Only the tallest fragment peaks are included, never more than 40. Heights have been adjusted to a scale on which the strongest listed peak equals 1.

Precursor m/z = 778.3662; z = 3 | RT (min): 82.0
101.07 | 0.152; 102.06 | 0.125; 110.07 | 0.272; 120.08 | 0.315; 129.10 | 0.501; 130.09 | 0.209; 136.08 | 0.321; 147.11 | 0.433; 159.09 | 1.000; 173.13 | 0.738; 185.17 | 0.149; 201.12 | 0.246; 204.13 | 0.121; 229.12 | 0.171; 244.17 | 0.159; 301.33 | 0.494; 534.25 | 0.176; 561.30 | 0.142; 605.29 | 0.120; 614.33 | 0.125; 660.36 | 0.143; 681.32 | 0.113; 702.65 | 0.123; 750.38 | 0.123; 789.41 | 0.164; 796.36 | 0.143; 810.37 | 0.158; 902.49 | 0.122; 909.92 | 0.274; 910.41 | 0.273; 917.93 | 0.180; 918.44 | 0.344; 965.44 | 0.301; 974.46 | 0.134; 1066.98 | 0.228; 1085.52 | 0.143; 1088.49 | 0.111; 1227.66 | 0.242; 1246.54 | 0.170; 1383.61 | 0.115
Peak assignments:
m/z 147.11: y1
m/z 204.13: y2
m/z 681.32: y6
m/z 810.37: y7
m/z 1088.49: y9
m/z 1246.54: y11
m/z 1383.61: y12
m/z 796.36: y14++
m/z 909.92: y16++
m/z 1066.98: y18++
m/z 201.12: b2
m/z 129.10: y1-H2O
m/z 130.09: y1-NH3
m/z 965.44: y17-NH3++
m/z 173.13: a2
m/z 101.07: imm Q
m/z 102.06: imm E
m/z 110.07: imm H
m/z 120.08: imm F
m/z 159.09: imm W
ID: SLWQNIAHHGTFMEEFNSGK, almost certain, 99%
Formula: C104H149N29O31S; Calculated mass: 2332.0695 Da; Error: +3.1 ppm; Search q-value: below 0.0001; Order not shown by the fragments: S1-L2, W3-Q4, N5-I6, A7-H8, G10-T11, F12-M13, E15-S18

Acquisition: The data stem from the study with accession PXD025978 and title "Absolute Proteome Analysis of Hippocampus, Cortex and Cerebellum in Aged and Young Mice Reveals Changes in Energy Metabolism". Organism(s): Mus musculus. The sample: strain: C57BL/10J; extract: SDS lysate, MED FASP LysC and trypsin digest. The sample was digested using trypsin. MS/MS on Q Exactive HF, fragmentation by HCD.